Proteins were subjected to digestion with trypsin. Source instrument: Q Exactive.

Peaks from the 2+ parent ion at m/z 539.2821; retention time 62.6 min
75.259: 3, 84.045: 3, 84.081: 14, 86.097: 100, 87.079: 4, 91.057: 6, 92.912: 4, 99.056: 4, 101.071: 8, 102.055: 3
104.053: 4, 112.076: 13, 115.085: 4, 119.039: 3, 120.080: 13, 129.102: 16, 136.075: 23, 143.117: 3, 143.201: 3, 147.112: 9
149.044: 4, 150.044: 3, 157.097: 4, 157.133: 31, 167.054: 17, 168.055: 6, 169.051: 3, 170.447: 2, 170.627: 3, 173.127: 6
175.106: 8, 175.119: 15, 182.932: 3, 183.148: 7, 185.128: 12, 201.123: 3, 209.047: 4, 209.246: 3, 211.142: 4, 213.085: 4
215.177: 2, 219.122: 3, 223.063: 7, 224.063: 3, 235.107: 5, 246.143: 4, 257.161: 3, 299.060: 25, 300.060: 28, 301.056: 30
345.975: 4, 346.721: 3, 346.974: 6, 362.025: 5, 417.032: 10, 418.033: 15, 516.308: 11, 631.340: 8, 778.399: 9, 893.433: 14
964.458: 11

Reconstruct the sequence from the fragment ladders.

Taking the precursor at m/z 539.2821 with its charge of 2+, we get a neutral mass of 1076.550 Da.

Start at 19.018 (water plus a proton) and follow the y series from the C-terminus:
y1 175.119: +156.101 = R
y 516.308: +341.189 = unidentified residues
y 631.340: +115.032 = D
y 778.399: +147.059 = F
y 893.433: +115.034 = D
y 964.458: +71.025 = A
From the final y ion to the whole peptide (MH+): 113.10 = L/I

These singly charged ions give only part of the sequence: LADFD[341.189 Da]R. Leu and Ile weigh the same, so both are written L.

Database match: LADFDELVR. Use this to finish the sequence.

ELV weighs 341.195, for the gap of 341.189.
The peptide's calculated mass is 1076.550 Da.

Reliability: secure, 99%
Peak annotations: 84.05: immonium E-H2O | 86.10: immonium L/I | 102.06: immonium E | 120.08: immonium F | 157.13: a2 | 175.12: y1 | 185.13: b2 | 257.16: y2-NH3 | 516.31: y4 | 631.34: y5 | 778.40: y6 | 893.43: y7 | 964.46: y8